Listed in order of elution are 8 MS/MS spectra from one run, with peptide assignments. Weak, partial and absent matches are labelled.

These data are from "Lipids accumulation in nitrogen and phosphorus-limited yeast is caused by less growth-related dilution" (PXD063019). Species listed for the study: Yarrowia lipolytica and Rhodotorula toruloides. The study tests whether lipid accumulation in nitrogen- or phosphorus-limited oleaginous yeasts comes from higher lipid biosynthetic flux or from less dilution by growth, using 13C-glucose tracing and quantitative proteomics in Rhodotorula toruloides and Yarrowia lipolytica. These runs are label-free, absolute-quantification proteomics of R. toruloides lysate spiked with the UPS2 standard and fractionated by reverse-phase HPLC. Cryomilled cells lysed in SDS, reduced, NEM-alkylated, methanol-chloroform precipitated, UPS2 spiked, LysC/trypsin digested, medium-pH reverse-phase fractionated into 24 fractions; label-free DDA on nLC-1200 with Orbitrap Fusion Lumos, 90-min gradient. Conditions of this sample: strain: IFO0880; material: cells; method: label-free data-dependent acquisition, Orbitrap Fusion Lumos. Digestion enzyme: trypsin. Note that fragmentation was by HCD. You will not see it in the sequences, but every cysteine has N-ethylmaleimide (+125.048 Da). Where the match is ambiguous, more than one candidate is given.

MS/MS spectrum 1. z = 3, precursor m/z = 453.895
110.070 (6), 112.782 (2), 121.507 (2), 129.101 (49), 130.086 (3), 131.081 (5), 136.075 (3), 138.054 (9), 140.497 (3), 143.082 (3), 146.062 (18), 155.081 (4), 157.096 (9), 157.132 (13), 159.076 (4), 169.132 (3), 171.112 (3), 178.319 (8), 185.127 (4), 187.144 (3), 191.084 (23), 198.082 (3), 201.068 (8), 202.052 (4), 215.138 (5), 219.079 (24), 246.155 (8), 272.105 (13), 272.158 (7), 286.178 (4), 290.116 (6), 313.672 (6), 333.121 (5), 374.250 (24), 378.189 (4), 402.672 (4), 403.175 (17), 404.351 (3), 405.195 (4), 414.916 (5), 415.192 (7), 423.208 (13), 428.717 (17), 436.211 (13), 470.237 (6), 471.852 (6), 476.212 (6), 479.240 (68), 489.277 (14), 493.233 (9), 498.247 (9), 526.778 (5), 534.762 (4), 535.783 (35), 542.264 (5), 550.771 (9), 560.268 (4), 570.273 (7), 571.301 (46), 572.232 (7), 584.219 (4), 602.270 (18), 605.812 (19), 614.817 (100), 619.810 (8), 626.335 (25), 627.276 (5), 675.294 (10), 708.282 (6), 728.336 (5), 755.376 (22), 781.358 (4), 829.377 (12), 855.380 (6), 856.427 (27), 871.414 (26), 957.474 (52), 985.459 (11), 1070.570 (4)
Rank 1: MSAITTEHDARK
Match probability: 99%
Share of listed intensity explained: 66% | Cleavages seen: 9 of 11
Interpreted peaks:
| m/z | ion |
|---|---|
| 110.070 | imm H |
| 129.101 | y(1)-H2O |
| 130.086 | y(1)-NH3 |
| 131.081 | int(SA-CO) |
| 157.132 | int(AI-CO) |
| 159.076 | int(SA) |
| 185.127 | int(AI) |
| 187.144 | int(IT-CO) |
| 191.084 | a(2) |
| 201.068 | b(2)-H2O |
| 215.138 | int(IT) |
| 219.079 | b(2) |
| 272.105 | b(3)-H2O |
| 272.158 | int(SAI) |
| 286.178 | int(AIT) |
| 290.116 | b(3) |
| 313.672 | y(5)^2 |
| 374.250 | y(3) |
| 378.189 | y(6)^2 |
| 428.717 | y(7)^2 |
| 470.237 | y(8)-H2O^2 |
| 479.240 | y(8)^2 |
| 489.277 | y(4) |
| 526.778 | y(9)-H2O^2 |
| 535.783 | y(9)^2 |
| 571.301 | y(10)^2 |
| 605.812 | y(11)-H2O^2 |
| 614.817 | y(11)^2 |
| 626.335 | y(5) |
| 755.376 | y(6) |
| 856.427 | y(7) |
| 957.474 | y(8) |

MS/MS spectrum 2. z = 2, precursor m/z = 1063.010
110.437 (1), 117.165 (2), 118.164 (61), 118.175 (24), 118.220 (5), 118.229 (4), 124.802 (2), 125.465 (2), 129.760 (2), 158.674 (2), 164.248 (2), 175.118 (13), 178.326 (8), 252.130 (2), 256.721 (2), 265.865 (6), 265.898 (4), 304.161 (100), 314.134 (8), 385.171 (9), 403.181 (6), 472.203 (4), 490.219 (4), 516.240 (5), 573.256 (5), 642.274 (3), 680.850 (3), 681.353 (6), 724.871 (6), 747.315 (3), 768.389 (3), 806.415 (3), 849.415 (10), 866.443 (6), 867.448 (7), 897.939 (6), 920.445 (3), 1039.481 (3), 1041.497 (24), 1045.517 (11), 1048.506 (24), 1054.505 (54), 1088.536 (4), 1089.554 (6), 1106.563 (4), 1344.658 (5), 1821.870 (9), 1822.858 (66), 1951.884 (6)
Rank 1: [Acetyl]-STTASTSSPASPAAPPRPDER
Match probability: 90%
Share of listed intensity explained: 43% | Cleavages seen: 6 of 20 | Organism: Rhodotorula toruloides
Interpreted peaks:
| m/z | ion |
|---|---|
| 175.118 | y(1) |
| 304.161 | y(2) |
| 314.134 | b(3)-H2O |
| 385.171 | b(4)-H2O |
| 403.181 | b(4) |
| 472.203 | b(5)-H2O |
| 516.240 | y(4) |
| 573.256 | b(6)-H2O |
| 680.850 | y(13)^2 |
| 747.315 | b(8)-H2O |
| 849.415 | y(7)-NH3 |
| 866.443 | y(7) |
| 1054.505 | p-NH3^2 |
| 1088.536 | y(10)-NH3 |
| 1821.870 | b(19) |

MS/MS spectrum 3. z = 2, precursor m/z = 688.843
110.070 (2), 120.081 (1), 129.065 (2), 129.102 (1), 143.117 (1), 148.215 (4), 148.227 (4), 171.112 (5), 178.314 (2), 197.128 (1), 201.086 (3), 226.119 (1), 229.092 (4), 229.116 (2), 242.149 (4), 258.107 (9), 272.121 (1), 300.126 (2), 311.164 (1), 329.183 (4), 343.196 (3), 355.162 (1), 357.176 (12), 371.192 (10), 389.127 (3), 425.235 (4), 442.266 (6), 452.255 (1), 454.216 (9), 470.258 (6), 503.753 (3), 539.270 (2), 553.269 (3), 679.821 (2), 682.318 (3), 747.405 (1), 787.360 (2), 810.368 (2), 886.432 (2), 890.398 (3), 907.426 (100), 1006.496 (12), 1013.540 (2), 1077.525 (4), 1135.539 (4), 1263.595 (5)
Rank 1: IGAEVPQEQYSR
Match probability: 99%
Share of listed intensity explained: 81% | Cleavages seen: 8 of 11
Interpreted peaks:
| m/z | ion |
|---|---|
| 129.065 | int(GA) |
| 143.117 | a(2) |
| 171.112 | b(2) |
| 197.128 | int(VP) |
| 201.086 | int(AE) |
| 226.119 | int(PQ) |
| 229.116 | int(EV) |
| 242.149 | b(3) |
| 258.107 | int(QE) |
| 343.196 | a(4) |
| 355.162 | int(PQE) |
| 357.176 | int(GAEV) |
| 371.192 | b(4) |
| 442.266 | a(5) |
| 452.255 | b(5)-H2O |
| 454.216 | y(7)^2 |
| 470.258 | b(5) |
| 503.753 | y(8)^2 |
| 553.269 | y(4) |
| 682.318 | y(5) |
| 810.368 | y(6) |
| 890.398 | y(7)-NH3 |
| 907.426 | y(7) |
| 1006.496 | y(8) |
| 1135.539 | y(9) |
| 1263.595 | y(11) |

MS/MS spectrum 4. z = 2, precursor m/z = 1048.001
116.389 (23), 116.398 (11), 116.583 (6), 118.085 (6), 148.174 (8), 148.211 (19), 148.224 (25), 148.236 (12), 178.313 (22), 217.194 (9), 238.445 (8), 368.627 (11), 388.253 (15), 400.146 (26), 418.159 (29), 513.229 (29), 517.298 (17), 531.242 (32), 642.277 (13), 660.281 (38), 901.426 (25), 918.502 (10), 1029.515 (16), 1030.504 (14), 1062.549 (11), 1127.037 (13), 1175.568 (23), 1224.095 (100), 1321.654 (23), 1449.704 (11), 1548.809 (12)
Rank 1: EM[Oxidation]AAQVQSTASDLATQAQTK
Match probability: 60%
Interpreted peaks:
| m/z | ion |
|---|---|
| 1062.549 | y(10) |
| 1321.654 | y(13) |
| 1449.704 | y(14) |
| 1548.809 | y(15) |

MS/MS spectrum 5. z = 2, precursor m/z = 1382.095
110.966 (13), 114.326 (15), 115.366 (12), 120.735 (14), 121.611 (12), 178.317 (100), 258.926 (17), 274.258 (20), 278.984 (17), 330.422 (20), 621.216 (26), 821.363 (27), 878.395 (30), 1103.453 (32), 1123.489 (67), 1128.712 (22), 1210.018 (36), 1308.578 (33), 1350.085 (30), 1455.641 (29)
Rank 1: SASVGGVGGGFGGM[Oxidation]GNFGQGGMGGGSTSEQR
Match probability: 60%
Interpreted peaks:
| m/z | ion |
|---|---|
| 821.363 | y(8) |
| 878.395 | y(9) |
| 1103.453 | y(24)^2 |
| 1123.489 | y(12) |
| 1210.018 | y(27)^2 |
| 1308.578 | b(16) |
| 1455.641 | b(17) |

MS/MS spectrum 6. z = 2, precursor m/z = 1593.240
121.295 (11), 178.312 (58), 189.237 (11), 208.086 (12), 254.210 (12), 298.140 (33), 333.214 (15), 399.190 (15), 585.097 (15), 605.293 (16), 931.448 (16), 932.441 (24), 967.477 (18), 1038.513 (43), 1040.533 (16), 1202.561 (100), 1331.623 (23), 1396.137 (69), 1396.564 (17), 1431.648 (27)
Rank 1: EPVAPEATTAAPDESLFEQPGQGQDESASVK
Match probability: 60%
Interpreted peaks:
| m/z | ion |
|---|---|
| 298.140 | int(APE) |
| 333.214 | y(3) |
| 399.190 | int(PEAT) |
| 605.293 | b(6)-H2O |
| 967.477 | b(10) |
| 1038.513 | b(11) |
| 1202.561 | y(12) |

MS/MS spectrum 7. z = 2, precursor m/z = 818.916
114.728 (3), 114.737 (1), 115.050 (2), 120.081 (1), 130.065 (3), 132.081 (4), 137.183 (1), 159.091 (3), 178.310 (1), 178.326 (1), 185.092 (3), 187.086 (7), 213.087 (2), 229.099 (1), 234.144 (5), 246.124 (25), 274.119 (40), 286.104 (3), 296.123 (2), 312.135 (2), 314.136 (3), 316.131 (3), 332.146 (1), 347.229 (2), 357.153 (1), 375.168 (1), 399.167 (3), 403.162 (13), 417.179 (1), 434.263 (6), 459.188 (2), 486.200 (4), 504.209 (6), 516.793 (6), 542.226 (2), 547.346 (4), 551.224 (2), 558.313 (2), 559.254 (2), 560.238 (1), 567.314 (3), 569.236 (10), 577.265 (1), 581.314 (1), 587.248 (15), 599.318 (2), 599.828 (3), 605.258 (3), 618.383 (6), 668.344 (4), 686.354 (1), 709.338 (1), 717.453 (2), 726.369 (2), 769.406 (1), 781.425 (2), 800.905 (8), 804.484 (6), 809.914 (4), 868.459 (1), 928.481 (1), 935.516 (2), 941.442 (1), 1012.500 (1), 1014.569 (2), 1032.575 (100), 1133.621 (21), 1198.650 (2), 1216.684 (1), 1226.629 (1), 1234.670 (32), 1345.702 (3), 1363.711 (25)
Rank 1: SWETTPMSVALSISK
Match probability: 99%
Share of listed intensity explained: 79% | Cleavages seen: 12 of 14
Interpreted peaks:
| m/z | ion |
|---|---|
| 159.091 | imm W |
| 229.099 | int(PM) |
| 234.144 | y(2) |
| 246.124 | a(2) |
| 274.119 | b(2) |
| 314.136 | int(ETT-H2O) |
| 316.131 | int(WE) |
| 332.146 | int(ETT) |
| 347.229 | y(3) |
| 375.168 | a(3) |
| 399.167 | int(WET-H2O) |
| 403.162 | b(3) |
| 417.179 | int(WET) |
| 434.263 | y(4) |
| 486.200 | b(4)-H2O |
| 504.209 | b(4) |
| 516.793 | y(10)^2 |
| 547.346 | y(5) |
| 558.313 | y(11)-H2O^2 |
| 567.314 | y(11)^2 |
| 577.265 | a(5) |
| 587.248 | b(5)-H2O |
| 605.258 | b(5) |
| 618.383 | y(6) |
| 717.453 | y(7) |
| 804.484 | y(8) |
| 809.914 | p-H2O^2 |
| 935.516 | y(9) |
| 1014.569 | y(10)-H2O |
| 1032.575 | y(10) |
| 1133.621 | y(11) |
| 1234.670 | y(12) |
| 1345.702 | y(13)-H2O |
| 1363.711 | y(13) |

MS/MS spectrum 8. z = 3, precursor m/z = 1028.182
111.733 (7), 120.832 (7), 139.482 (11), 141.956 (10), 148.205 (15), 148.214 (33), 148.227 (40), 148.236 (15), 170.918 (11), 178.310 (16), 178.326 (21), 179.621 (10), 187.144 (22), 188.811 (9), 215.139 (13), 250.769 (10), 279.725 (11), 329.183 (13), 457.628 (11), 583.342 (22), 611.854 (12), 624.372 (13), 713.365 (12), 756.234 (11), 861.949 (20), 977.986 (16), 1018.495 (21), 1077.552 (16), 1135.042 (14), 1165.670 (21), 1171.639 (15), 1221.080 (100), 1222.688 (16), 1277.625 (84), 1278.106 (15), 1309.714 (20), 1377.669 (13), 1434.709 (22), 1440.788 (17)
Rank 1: TLNSLLGDDQATMGGPAMSGPPQVIYAHLK
Match probability: 90%
Share of listed intensity explained: 60% | Cleavages seen: 12 of 29
Interpreted peaks:
| m/z | ion |
|---|---|
| 187.144 | a(2) |
| 215.139 | b(2) |
| 329.183 | b(3) |
| 583.342 | y(10)^2 |
| 611.854 | y(11)^2 |
| 624.372 | b(6)-H2O |
| 861.949 | y(17)^2 |
| 977.986 | y(19)^2 |
| 1077.552 | y(21)^2 |
| 1135.042 | y(22)^2 |
| 1165.670 | y(10) |
| 1221.080 | y(24)^2 |
| 1222.688 | y(11) |
| 1277.625 | y(25)^2 |
| 1309.714 | y(12) |
| 1377.669 | y(27)^2 |
| 1434.709 | y(28)^2 |
| 1440.788 | y(13) |